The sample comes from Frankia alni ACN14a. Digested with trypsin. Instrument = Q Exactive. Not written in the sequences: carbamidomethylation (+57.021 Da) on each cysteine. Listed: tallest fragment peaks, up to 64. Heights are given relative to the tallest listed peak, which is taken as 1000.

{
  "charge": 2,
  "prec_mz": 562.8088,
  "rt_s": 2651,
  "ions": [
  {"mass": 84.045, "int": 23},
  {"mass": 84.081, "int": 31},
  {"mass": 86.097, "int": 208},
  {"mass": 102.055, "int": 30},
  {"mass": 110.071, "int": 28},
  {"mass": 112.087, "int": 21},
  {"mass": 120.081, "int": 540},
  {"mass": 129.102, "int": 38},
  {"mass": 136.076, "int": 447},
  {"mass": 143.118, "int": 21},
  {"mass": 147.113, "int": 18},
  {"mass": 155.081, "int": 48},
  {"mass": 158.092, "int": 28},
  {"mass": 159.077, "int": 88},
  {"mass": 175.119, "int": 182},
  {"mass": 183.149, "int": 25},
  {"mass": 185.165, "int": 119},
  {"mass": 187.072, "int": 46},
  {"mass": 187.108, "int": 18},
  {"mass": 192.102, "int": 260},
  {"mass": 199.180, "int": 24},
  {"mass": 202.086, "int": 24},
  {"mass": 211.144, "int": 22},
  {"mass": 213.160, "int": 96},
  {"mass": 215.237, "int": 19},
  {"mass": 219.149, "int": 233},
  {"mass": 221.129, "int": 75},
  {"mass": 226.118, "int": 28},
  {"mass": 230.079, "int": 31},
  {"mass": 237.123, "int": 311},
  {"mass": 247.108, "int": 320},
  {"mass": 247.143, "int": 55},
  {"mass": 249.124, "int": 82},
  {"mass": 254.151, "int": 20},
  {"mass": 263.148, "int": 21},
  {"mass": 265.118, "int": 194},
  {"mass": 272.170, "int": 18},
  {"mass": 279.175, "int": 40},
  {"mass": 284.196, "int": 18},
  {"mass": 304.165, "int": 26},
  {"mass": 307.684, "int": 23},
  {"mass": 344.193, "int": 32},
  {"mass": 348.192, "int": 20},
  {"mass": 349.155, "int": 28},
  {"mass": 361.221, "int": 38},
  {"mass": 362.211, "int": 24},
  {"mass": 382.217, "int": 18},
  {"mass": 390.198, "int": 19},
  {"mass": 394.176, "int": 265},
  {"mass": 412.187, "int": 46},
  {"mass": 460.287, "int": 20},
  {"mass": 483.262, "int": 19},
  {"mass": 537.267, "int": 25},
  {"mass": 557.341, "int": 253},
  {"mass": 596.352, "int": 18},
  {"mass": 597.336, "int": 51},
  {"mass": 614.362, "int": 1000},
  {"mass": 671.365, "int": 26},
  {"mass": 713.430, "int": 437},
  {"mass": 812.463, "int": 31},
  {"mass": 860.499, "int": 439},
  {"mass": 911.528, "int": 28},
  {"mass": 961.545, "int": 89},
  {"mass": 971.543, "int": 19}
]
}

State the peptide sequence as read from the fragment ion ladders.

The neutral mass calculated from the precursor m/z 562.8088 and charge 2+ is 1123.603 Da.

y series | from C-terminus | start H2O + H+ (19.018):
y1 175.119: +156.101 = R
y3 361.221: +186.102 = a gap that could be S + V
y4 460.287: +99.066 = V
y5 557.341: +97.054 = P
y6 614.362: +57.021 = G
y7 713.430: +99.068 = V
y8 860.499: +147.069 = F
y9 961.545: +101.046 = T
What is left from the last y ion to MH+: 163.07 = Y

Here is the b series, read from the N-terminus and starting from a proton (1.007):
b2 265.118: +264.111 = a gap that could be T + Y
b3 412.187: +147.069 = F

Reading, N- to C-terminus: YTFVGPV[186.102 Da]R (unresolved stretches are given as masses).

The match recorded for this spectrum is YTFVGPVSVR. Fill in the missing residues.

186.102: SV, 186.100 by calculation
Its calculated mass is 1123.603 Da, and the precursor gives 1123.603.

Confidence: 99%
Assigned peaks: 175.119 y1+ +R, 361.221 y3+ +SV, 460.287 y4+ +V, 557.341 y5+ +P, 279.175 y5++, 614.362 y6+ +G, 307.684 y6++, 713.430 y7+ +V, 860.499 y8+ +F, 961.545 y9+ +T, 265.118 b2+ +YT, 412.187 b3+ +F, 158.092 y1-NH3+, 344.193 y3-NH3+, 596.352 y6-H2O+, 597.336 y6-NH3+, 247.108 b2-H2O+, 394.176 b3-H2O+, 237.123 a2+, 155.081 GP internal, 187.108 VS internal, 219.149 FV-CO internal, 221.129 TF-CO internal, 247.143 FV internal, 249.124 TF internal, 254.151 VGP internal, 304.165 FVG internal, 348.192 TFV internal, 112.087 imm. R-NH3, 120.081 imm. F, 136.076 imm. Y